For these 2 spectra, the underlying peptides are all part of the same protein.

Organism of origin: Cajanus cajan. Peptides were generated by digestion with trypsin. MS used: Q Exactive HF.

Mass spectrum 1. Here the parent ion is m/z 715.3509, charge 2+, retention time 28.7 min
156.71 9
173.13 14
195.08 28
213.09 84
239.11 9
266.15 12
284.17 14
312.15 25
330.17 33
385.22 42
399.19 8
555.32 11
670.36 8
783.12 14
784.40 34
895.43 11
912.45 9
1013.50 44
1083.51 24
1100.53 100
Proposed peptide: (+42.01)-STVSTQNDAVTHK (prob. 0.99)
Peak assignments: {"213.09": "b2-H2O+", "239.11": "int(TH)", "284.17": "y2+", "312.15": "b3-H2O+", "330.17": "b3+", "385.22": "y3+", "399.19": "b4-H2O+", "555.32": "y5+", "670.36": "y6+", "784.40": "y7+", "895.43": "y8-NH3+", "912.45": "y8+", "1013.50": "y9+", "1083.51": "y10-NH3+", "1100.53": "y10+"}

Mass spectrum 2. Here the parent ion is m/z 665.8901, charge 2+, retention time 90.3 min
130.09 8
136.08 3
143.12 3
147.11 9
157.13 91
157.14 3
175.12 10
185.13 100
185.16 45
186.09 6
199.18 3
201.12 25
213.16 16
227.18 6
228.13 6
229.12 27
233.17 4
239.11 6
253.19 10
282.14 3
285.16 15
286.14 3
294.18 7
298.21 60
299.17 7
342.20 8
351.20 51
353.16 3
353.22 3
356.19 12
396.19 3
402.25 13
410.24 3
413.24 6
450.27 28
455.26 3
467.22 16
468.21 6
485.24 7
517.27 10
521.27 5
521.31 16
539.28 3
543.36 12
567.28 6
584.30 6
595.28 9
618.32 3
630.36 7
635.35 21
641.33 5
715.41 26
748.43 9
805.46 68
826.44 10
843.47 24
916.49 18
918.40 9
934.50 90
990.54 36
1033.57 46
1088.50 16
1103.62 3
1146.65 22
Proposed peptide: AILVEGLNAVGFK (prob. 0.99)
Peak assignments: {"130.09": "y1-NH3+", "147.11": "y1+", "157.13": "a2+", "185.13": "b2+", "185.16": "int(LV-CO)", "186.09": "int(NA)", "199.18": "int(IL-CO)", "201.12": "int(VE-CO)", "213.16": "int(LV)", "227.18": "int(IL)", "228.13": "int(LN)", "229.12": "int(VE)", "285.16": "int(GLN)", "286.14": "int(VEG)", "294.18": "y2+", "298.21": "b3+", "299.17": "int(LNA)", "342.20": "int(LVE)", "351.20": "y3+", "356.19": "int(GLNA)", "450.27": "y4+", "521.31": "y5+", "618.32": "y6-NH3+", "635.35": "y6+", "748.43": "y7+", "805.46": "y8+", "916.49": "y9-H2O+", "934.50": "y9+", "1033.57": "y10+", "1146.65": "y11+"}

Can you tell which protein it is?
Aminotransferase ybdL (KK1_001388, A0A151SKA8).

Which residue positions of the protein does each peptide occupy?
STVSTQNDAVTHK (2-14), AILVEGLNAVGFK (312-324).

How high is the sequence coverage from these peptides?
26 of 402 residues; coverage 6%.